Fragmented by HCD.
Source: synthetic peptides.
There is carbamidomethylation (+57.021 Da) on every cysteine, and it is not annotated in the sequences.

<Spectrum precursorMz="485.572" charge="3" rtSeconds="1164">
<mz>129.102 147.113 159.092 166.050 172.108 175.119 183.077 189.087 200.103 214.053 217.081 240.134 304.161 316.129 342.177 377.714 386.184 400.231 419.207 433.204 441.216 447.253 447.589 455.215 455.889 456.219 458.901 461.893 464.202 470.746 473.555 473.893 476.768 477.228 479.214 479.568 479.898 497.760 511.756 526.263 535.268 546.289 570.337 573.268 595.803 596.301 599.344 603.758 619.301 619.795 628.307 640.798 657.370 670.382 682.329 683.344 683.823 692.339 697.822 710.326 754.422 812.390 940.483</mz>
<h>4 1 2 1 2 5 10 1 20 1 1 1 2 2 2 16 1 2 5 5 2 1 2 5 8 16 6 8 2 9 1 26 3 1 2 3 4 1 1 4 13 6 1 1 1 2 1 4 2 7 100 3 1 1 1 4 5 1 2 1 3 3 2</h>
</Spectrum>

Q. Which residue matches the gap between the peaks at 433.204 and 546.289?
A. Difference 113.085, in line with leucine or isoleucine (L/I) (residue mass 113.084).

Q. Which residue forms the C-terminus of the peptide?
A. It is arginine (R).

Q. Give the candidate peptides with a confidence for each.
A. {"AQWEKEHLEER": "99%"}

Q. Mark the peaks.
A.
175.12 → y1
304.16 → y2
433.20 → y3
546.29 → y4
683.34 → y5
342.18 → y5^2+
812.39 → y6
940.48 → y7
470.75 → y7^2+
535.27 → y8^2+
628.31 → y9^2+
419.21 → y9^3+
692.34 → y10^2+
461.89 → y10^3+
200.10 → b2
386.18 → b3
455.22 → b7^2+
511.76 → b8^2+
640.80 → b10^2+
526.26 → y8-18^2+
619.30 → y9-18^2+
619.80 → y9-17^2+
683.82 → y10-17^2+
183.08 → b2-17
172.11 → a2
479.57 → precursor-18^3+
479.90 → precursor-17^3+
316.13 → internal WE
573.27 → internal WEKE
159.09 → immonium W